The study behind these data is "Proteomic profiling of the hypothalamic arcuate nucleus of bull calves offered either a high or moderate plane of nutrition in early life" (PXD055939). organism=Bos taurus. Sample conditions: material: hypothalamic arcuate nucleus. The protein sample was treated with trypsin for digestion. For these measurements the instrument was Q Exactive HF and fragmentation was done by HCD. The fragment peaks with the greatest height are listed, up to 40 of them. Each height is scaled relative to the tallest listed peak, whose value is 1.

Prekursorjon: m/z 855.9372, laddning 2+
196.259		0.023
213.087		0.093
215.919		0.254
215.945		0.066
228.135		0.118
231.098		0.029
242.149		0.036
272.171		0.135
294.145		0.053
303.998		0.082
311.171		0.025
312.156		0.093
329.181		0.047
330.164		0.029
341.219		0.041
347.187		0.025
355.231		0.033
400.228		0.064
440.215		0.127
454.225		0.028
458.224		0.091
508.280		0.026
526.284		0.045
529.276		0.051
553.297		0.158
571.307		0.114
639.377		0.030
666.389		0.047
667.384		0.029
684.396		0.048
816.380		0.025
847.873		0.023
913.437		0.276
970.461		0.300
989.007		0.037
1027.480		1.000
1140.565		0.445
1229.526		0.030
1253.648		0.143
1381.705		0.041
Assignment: ETVQLLGGPGTEEGAPR
Posterior probability: 99%
Alternatives: none
Mods: none | Calculated mass: 1709.8584 Da | Share of listed intensity explained: 83% | Protein's organism: Bos taurus | Neutral mass: 1709.860 Da | Residues whose order the peaks leave open: E1-T2, G10-E12, G14-A15, P16-R17
Peaks accounted for:
m/z 213.087: b2-H2O
m/z 228.135: internal-VQ
m/z 231.098: b2
m/z 242.149: internal-QL
m/z 272.171: y2
m/z 311.171: internal-TVQ-H2O
m/z 312.156: b3-H2O
m/z 329.181: internal-TVQ
m/z 330.164: b3
m/z 341.219: internal-VQL
m/z 355.231: internal-QLL
m/z 400.228: y4
m/z 440.215: b4-H2O
m/z 458.224: b4
m/z 529.276: y5
m/z 553.297: b5-H2O
m/z 571.307: b5
m/z 666.389: b6-H2O
m/z 684.396: b6
m/z 816.380: y8
m/z 913.437: y9
m/z 970.461: y10
m/z 1027.480: y11
m/z 1140.565: y12
m/z 1253.648: y13
m/z 1381.705: y14